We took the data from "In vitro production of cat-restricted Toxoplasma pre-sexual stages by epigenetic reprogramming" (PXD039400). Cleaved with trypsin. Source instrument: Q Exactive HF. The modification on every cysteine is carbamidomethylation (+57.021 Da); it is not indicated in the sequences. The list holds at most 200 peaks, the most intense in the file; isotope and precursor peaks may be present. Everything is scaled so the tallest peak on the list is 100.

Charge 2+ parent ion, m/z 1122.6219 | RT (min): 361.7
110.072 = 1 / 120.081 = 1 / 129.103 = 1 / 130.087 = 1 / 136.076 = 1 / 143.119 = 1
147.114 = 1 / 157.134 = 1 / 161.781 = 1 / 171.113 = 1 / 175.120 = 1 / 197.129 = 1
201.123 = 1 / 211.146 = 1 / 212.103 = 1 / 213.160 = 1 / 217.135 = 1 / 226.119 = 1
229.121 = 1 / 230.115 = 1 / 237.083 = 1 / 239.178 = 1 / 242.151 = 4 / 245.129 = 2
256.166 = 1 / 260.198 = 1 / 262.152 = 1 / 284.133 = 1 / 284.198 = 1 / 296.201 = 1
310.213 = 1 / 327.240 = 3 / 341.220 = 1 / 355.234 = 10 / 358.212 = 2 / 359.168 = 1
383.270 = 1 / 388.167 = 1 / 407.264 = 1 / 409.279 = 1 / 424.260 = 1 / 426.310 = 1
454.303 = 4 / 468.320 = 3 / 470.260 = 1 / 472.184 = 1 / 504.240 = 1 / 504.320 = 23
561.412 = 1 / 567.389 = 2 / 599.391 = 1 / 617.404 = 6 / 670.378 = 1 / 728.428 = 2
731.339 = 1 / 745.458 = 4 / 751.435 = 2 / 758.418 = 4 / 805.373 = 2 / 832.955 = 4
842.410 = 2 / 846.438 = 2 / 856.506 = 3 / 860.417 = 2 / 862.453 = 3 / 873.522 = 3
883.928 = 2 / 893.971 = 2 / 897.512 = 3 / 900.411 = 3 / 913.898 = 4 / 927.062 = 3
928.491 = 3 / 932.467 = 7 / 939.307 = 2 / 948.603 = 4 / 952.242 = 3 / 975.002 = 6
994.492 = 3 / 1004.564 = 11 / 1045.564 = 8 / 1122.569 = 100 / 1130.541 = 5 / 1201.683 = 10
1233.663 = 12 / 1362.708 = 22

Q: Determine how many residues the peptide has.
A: It has 20 residues.

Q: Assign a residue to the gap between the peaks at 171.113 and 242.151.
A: With a residue mass of 71.037, alanine (A) matches the gap of 71.038.

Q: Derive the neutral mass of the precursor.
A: 2243.229 Da. Working: subtract the proton mass 1.00728 from the m/z, then multiply by 2.

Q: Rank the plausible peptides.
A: VAALVLDSIETQMQQLPFLK - 99%

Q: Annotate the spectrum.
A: 504.320 (y4+) | 1362.708 (y11+) | 1233.663 (y10+) | 1004.564 (y8+) | 355.234 (b4+) | 617.404 (y5+) | 745.458 (y6+) | 242.151 (b3+) | 454.303 (b5+) | 327.240 (a4+) | 873.522 (y7+) | 728.428 (y6-NH3+) | 751.435 (b8-H2O+) | 245.129 (int PF) | 358.212 (int LPF) | 567.389 (b6+) | 426.310 (a5+) | 256.166 (int AAL) | 388.167 (int QMQ) | 407.264 (y3+) | 260.198 (y2+) | 171.113 (b2+) | 284.198 (int ALV) | 217.135 (int PF-CO) | 213.160 (int LV) | 120.081 (immonium F) | 212.103 (int TQ-H2O) | 230.115 (int TQ) | 211.146 (int LP) | 229.121 (int LD) | 147.114 (y1+) | 129.103 (y1-H2O+) | 201.123 (int SI) | 143.119 (a2+) | 130.087 (y1-NH3+)

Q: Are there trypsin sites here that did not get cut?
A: Count: 0.

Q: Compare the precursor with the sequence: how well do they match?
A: A theoretical m/z of 1122.6190 puts the error at +2.5 ppm.

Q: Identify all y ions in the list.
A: y1, y2, y3, y4, y5, y6, y7, y8, y10 and y11.